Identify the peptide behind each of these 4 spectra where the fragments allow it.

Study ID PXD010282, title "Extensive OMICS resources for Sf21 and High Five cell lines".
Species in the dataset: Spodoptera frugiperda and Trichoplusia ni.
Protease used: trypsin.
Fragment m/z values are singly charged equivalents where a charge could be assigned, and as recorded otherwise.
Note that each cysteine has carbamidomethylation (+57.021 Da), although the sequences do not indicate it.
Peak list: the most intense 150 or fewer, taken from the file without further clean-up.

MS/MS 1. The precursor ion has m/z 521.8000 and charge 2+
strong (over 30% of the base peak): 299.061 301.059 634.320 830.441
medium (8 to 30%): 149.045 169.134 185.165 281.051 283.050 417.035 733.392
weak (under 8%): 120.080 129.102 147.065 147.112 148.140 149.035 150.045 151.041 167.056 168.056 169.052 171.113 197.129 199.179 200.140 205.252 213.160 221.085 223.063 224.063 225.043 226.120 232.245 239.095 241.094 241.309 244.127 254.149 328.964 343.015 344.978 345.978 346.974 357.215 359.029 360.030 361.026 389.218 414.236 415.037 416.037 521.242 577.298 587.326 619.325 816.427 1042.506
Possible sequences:
* LVPVGYGIN(-nh3)K: more likely than not, 70%
* another sequence or form: less likely, 30%
Fragment assignments: 129.102 -> y1-H2O | 147.112 -> y1 | 169.134 -> internal-VP-CO | 171.113 -> internal-GI | 185.165 -> a2 | 197.129 -> internal-VP | 213.160 -> b2 | 226.120 -> y2-H2O | 244.127 -> y2 | 254.149 -> internal-PVG | 357.215 -> y3 | 414.236 -> y4 | 577.298 -> y5 | 634.320 -> y6 | 733.392 -> y7 | 830.441 -> y8

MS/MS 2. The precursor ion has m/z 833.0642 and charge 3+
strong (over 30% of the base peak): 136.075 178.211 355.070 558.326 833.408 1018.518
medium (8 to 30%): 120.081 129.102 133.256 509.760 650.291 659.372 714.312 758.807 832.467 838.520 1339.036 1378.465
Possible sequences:
* ASISSSETLVMN(deam)GSNPFDTPVTNK: about even, 45%
* ASISSSETLVMNGSN(deam)PFDTPVTNK: less likely, 15%
* another sequence or form: about even, 40%
Fragment assignments (first sequence): 120.081 -> immonium F | 129.102 -> y1-H2O | 509.760 -> y9^2 | 558.326 -> y5 | 659.372 -> y6 | 1018.518 -> y9

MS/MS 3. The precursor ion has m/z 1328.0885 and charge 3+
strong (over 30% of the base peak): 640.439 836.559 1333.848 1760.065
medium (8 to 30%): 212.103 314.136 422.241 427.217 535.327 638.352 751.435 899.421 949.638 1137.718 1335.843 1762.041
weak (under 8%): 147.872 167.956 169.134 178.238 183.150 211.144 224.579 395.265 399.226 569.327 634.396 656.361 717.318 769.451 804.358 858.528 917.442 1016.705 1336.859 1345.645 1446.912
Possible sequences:
* VILNESIPNPIIPIASSNM(ox)SLPSEIPVSTLPVPILGLK via the M+3 peak: more likely than not, 75%
* another sequence or form: less likely, 25%
Fragment assignments: 183.150 -> internal-IP-CO | 211.144 -> internal-IP | 212.103 -> internal-PN | 314.136 -> internal-PSE | 395.265 -> internal-IPIA | 399.226 -> internal-STLP | 422.241 -> internal-IPNP | 427.217 -> internal-ESIP | 535.327 -> internal-PNPII | 569.327 -> b5 | 638.352 -> b6-H2O | 640.439 -> y6 | 656.361 -> b6 | 751.435 -> b7-H2O | 769.451 -> b7 | 836.559 -> y8 | 949.638 -> y9 | 1137.718 -> y11 | 1333.848 -> y13 | 1446.912 -> y14 | 1760.065 -> y17

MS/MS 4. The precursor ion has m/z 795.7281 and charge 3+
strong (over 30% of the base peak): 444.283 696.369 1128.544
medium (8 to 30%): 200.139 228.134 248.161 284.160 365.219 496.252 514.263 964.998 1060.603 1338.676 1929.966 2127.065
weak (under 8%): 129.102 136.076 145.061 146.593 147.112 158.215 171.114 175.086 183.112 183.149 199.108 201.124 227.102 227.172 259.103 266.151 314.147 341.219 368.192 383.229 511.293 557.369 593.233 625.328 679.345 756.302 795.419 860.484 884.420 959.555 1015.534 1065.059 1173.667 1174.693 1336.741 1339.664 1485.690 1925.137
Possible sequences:
* SGNPTPDENHYLTVTW(ox)LPVTK: more likely than not, 75%
* another sequence or form: less likely, 25%
Fragment assignments: 129.102 -> y1-H2O | 136.076 -> immonium Y | 145.061 -> b2 | 147.112 -> y1 | 248.161 -> y2 | 259.103 -> b3 | 444.283 -> y4 | 514.263 -> internal-TW(ox)LP | 557.369 -> y5 | 593.233 -> internal-PDENH | 860.484 -> y7 | 959.555 -> y8 | 964.998 -> y16^2 | 1015.534 -> y17^2 | 1060.603 -> y9 | 1173.667 -> y10 | 1336.741 -> y11 | 2127.065 -> y18